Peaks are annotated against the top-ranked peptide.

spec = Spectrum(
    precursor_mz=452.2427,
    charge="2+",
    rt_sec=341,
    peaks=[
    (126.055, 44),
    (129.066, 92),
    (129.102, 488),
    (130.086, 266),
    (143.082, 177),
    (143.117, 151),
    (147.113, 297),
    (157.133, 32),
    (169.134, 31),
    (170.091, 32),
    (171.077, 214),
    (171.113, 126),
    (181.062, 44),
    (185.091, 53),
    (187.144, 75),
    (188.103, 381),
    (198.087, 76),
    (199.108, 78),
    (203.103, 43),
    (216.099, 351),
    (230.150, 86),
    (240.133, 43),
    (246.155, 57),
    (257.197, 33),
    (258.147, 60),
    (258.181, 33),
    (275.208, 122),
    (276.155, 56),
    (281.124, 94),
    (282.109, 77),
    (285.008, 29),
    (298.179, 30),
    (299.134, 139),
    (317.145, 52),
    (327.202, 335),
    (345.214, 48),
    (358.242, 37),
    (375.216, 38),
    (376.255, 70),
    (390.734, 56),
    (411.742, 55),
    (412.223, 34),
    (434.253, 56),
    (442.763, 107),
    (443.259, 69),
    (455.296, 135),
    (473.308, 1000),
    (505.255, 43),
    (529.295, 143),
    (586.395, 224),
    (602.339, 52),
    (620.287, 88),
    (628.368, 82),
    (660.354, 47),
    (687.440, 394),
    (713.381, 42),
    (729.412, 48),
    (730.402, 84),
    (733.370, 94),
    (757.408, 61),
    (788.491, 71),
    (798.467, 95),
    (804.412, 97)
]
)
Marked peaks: 147.113: y1; 505.255: y4; 620.287: y5; 733.370: y6; 804.412: y7; 171.113: b2; 129.102: y1-H2O; 130.086: y1-NH3; 143.117: a2
Rank 1: VAIDDKDK, 80% or VAIDDDKK, 20%
Neutral mass: 902.471 Da

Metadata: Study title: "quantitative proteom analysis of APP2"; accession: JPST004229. Organism(s): Arabidopsis thaliana. The sample was digested using trypsin. Peptides were fragmented with HCD and the spectra were recorded on Orbitrap Exploris 480.